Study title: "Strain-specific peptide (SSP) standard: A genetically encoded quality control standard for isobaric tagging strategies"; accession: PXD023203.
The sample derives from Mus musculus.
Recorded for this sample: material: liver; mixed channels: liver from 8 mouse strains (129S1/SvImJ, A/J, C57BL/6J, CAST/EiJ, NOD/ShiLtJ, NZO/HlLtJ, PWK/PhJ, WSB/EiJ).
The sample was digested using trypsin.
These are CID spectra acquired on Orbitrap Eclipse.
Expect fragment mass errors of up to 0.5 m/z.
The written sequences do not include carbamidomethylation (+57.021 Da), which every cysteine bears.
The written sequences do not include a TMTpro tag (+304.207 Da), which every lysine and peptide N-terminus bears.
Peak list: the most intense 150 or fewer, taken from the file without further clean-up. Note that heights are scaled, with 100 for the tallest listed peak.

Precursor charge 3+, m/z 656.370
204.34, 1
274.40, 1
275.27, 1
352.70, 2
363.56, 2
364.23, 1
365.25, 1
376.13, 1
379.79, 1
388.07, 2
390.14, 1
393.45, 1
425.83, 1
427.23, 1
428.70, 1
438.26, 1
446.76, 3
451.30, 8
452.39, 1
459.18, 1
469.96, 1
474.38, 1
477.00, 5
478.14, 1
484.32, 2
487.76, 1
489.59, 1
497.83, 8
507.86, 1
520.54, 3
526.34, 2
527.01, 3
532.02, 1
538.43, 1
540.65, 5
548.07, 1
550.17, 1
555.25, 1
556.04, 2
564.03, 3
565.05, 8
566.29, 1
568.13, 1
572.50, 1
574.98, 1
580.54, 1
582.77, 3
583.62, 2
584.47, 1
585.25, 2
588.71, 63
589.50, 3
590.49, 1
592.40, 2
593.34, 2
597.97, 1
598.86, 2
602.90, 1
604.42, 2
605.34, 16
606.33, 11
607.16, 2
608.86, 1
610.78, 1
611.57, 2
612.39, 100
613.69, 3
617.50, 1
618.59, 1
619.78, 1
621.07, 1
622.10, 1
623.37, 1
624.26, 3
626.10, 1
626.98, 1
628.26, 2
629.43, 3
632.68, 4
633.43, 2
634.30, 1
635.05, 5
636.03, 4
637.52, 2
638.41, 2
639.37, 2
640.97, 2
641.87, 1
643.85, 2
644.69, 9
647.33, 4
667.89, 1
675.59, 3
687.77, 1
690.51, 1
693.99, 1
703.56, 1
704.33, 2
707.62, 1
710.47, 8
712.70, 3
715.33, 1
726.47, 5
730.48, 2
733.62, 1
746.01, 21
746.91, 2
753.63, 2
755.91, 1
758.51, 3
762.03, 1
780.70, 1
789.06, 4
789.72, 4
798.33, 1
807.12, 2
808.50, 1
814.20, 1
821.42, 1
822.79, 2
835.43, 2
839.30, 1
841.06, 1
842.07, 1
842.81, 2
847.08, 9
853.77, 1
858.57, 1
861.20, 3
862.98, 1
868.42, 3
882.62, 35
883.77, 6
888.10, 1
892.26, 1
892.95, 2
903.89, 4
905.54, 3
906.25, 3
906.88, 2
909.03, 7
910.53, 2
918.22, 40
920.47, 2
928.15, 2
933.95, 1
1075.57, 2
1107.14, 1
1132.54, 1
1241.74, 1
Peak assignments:
| m/z | ion |
|---|---|
| 758.51 | y8 |
| 605.34 | b5^2 |
| 710.47 | b7^2 +PL |
| 746.01 | b8^2 +A |
| 789.72 | b9^2 +S |
| 847.08 | b10^2 +D |
| 882.62 | b11^2 +A |
| 918.22 | b12^2 +A |
Top hit: KLTEEPLASDAAN
Estimated confidence: secure, 99%
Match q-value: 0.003 | Protein match: Tetratricopeptide repeat protein 39C (Ttc39c, Q8VE09)